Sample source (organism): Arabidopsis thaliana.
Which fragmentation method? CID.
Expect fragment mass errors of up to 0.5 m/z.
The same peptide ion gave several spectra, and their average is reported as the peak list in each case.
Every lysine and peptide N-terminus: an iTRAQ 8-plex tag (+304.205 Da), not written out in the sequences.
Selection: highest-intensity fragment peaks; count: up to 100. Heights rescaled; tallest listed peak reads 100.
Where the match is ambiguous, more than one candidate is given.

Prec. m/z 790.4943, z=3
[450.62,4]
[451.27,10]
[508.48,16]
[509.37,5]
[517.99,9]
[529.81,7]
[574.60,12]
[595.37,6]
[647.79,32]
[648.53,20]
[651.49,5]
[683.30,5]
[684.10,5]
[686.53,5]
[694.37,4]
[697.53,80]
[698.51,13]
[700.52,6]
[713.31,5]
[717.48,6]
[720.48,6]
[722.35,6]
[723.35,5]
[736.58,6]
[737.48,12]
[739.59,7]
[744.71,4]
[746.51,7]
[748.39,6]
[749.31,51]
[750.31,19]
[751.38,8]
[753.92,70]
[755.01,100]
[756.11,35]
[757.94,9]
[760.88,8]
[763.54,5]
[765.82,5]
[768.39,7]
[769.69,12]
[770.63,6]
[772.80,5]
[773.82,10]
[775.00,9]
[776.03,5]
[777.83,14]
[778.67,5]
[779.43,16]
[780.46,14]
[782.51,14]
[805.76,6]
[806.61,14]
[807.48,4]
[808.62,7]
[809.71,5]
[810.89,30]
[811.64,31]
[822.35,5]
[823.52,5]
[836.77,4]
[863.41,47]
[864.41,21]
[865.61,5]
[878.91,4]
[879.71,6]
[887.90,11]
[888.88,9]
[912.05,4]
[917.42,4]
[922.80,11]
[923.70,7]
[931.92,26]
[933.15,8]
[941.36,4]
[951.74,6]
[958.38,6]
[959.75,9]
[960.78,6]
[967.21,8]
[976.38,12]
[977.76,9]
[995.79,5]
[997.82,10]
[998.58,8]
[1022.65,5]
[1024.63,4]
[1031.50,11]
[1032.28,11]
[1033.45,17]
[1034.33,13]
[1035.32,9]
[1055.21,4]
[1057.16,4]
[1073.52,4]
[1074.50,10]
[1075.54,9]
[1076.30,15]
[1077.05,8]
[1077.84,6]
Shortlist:
1. KPTVIFVLGGPGSGK (0.99)
Modifications: only the fixed ones
Formula: C89[13C]21H185N26[15N]3O27
Protein: UMP-CMP kinase 3 (UMK3, O04905)
Location: 13-27
Protein's organism: Arabidopsis thaliana
Ions assigned: b7++ (697.53), b8++ (753.92), y5 (749.31), y7 (863.41), b6++ (647.79), b10++ (810.89), y7 isotope (864.41), y5 isotope (750.31), a2 or y6 (806.61), b9++ (782.51), y8 (976.38), b1 (737.48), b12++ (887.90), y1 (451.27), b4++ (517.99), y3 (595.37)